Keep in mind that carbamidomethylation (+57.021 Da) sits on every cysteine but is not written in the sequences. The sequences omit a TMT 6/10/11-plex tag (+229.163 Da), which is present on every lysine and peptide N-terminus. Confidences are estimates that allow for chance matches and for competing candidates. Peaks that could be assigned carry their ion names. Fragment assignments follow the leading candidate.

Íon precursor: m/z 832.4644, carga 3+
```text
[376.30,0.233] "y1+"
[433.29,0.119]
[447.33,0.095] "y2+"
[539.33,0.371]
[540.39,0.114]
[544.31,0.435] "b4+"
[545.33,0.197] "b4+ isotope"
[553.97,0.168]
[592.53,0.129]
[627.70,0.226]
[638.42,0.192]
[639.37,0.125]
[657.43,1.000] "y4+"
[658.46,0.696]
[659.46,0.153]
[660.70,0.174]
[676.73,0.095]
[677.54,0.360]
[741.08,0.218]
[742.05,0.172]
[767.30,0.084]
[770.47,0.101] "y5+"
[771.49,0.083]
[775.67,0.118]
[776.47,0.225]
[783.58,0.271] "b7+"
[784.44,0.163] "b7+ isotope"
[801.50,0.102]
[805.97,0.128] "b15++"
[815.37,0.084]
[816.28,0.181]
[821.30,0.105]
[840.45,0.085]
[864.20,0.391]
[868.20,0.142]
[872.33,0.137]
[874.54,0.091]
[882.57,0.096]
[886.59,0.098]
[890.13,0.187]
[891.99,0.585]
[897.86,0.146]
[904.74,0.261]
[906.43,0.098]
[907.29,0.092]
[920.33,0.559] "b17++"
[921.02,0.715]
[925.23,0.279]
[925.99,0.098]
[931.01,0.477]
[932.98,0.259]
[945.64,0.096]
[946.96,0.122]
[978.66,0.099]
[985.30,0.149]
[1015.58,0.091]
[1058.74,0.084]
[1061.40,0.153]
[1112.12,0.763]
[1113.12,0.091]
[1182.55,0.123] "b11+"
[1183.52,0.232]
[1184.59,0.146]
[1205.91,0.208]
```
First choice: SGAVPAAAAQEAVEEDIPIAK (prob. 99%)
Modified residues: only the fixed ones
Formula: C104[13C]8H185N25[15N]2O36
Monoisotopic mass: 2494.3685 Da
Matched intensity: 23%
From protein: Large ribosomal subunit protein bL12m (MRPL12, P52815)
Taxon: Homo sapiens
Precursor neutral mass: 2494.371 Da
Termini: one end was not made by the enzyme

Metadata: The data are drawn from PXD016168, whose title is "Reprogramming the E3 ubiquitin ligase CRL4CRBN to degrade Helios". This one is from Homo sapiens. Enzyme: trypsin. Data were collected with CID fragmentation on Orbitrap Fusion Lumos. Fragments were measured at unit resolution, so match them within 0.5 m/z.